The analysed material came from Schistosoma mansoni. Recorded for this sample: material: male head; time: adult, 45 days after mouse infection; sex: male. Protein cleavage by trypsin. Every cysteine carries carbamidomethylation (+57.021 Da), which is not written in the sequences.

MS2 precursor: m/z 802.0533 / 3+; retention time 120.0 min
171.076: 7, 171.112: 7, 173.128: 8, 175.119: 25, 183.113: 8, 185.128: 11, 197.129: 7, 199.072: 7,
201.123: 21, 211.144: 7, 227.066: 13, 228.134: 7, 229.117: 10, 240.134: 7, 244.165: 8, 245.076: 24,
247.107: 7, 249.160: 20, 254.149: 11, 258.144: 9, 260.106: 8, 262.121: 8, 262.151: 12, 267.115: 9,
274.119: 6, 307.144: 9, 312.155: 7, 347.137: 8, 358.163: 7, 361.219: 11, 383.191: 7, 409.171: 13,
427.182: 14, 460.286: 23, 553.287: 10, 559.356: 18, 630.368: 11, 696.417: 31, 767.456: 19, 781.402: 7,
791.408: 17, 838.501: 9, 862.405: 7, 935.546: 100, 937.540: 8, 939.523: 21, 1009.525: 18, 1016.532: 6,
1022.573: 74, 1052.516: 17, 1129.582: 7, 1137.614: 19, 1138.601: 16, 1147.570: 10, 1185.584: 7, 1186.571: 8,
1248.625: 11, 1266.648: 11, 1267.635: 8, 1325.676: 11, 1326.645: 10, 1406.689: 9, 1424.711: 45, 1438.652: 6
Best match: EDLSMQYLGTEDSPAAHVVVSR [very strong]
Mods: none | Chemical formula: C102H162N28O37S | Calculated mass: 2403.1376 Da | Matched intensity: 60% | Order not shown by the fragments: E1-D2, S4-L8, G9-T10
Explained peaks: y(9) 935.546, y(10) 1022.573, y(14) 1424.711, y(6) 696.417, y(1) 175.119, b(2) 245.076, y(4) 460.286, internal-LS 201.123, y(7) 767.456, y(11) 1137.614, y(5) 559.356, b(4)-18 427.182, b(2)-18 227.066, y(2) 262.151, y(3) 361.219, y(12) 1266.648, y(12)-18 1248.625, internal-DL 229.117, y(8) 838.501, y(14)-18 1406.689, internal-LS-28 173.128, internal-SMQ 347.137, internal-LS-18 183.113, internal-MQ 260.106, internal-LG 171.112, b(3) 358.163, internal-PAA 240.134